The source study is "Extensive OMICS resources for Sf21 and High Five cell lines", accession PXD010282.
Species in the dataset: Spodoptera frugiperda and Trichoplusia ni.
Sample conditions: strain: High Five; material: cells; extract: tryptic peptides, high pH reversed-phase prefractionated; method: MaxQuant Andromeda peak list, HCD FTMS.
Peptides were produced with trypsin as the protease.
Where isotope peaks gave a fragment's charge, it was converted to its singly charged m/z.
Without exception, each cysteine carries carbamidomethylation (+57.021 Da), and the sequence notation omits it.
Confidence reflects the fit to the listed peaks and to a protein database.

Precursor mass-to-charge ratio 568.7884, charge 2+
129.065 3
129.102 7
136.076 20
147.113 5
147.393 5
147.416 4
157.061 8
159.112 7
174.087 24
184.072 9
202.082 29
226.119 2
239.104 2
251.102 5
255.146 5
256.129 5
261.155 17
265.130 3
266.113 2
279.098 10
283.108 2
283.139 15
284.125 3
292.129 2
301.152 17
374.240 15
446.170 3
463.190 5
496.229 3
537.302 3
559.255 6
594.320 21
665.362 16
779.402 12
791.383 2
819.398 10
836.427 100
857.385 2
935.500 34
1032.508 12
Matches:
1) NSVGNAGYLNK - 99%
Chemical formula: C48H77N15O17 | Cleavages seen: 9 of 10
Peaks accounted for:
129.065 3 internal AG
129.102 7 y1-H2O+
136.076 20 imm. Y
147.113 5 y1+
147.393 5 ?
147.416 4 ?
157.061 8 ?
159.112 7 ?
174.087 24 a2+
184.072 9 b2-H2O+
202.082 29 b2+
226.119 2 ?
239.104 2 ?
251.102 5 ?
255.146 5 ?
256.129 5 ?
261.155 17 y2+
265.130 3 ?
266.113 2 ?
279.098 10 ?
283.108 2 ?
283.139 15 b3-H2O+
284.125 3 b3-NH3+
292.129 2 internal AGY
301.152 17 b3+
374.240 15 y3+
446.170 3 ?
463.190 5 ?
496.229 3 ?
537.302 3 y4+
559.255 6 ?
594.320 21 y5+
665.362 16 y6+
779.402 12 y7+
791.383 2 ?
819.398 10 y8-NH3+
836.427 100 y8+
857.385 2 ?
935.500 34 y9+
1032.508 12 ?